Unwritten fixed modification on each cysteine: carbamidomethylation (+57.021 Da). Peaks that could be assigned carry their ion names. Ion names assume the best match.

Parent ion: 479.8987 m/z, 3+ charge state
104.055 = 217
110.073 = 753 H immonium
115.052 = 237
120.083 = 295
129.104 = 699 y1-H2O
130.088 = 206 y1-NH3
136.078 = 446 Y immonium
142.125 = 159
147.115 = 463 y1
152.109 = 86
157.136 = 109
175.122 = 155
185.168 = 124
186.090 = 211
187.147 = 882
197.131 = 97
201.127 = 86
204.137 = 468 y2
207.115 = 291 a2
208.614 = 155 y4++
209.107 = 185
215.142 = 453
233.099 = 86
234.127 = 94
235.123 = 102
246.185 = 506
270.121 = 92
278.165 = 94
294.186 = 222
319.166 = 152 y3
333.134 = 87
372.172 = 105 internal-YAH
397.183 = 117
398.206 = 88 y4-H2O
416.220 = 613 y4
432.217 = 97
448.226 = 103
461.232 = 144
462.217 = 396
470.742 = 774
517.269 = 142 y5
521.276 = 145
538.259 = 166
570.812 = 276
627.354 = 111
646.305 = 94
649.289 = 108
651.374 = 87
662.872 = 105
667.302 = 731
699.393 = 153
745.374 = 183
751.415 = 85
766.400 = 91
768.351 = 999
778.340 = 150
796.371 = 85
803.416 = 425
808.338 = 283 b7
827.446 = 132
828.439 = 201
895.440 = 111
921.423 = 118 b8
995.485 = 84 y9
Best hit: AYAHYSDLTPDGK (0.99)
Modified residues: none | Chemical formula: C64H92N16O22 | Calculated monoisotopic mass: 1436.6572 Da | Intensity explained: 32% | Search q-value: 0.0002 | Observed mass: 1436.674 Da | Residues whose order the peaks leave open: A1-H4, Y5-D7

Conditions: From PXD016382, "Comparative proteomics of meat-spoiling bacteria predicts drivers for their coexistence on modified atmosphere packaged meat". Conditions of this sample: material: bacterial cells; medium: meat simulation medium; time: exponential growth phase. Digestion protease: trypsin. The instrument was Q Exactive HF-X, and the fragmentation method was HCD.